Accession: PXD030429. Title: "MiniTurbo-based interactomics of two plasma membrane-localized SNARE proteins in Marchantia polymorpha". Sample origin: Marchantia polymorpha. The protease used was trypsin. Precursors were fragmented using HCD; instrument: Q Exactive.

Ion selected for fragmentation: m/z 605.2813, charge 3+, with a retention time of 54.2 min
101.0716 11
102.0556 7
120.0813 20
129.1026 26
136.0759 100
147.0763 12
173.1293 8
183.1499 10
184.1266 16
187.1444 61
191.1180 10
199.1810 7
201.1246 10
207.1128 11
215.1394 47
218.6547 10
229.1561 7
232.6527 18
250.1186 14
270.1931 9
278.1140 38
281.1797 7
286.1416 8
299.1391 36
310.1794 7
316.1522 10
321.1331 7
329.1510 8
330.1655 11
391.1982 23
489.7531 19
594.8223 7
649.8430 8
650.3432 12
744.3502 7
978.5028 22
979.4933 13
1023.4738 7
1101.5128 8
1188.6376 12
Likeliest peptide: YYSDLAGEENAYKYK
Posterior probability: 0.60
Runners-up: none
Explained peaks: 102.0556 (imm(E)) | 129.1026 (y1-H2O) | 136.0759 (imm(Y)) | 147.0763 (y2-NH3^2) | 299.1391 (a2) | 310.1794 (y2) | 316.1522 (int. SDL) | 744.3502 (y13^2) | 1101.5128 (y9)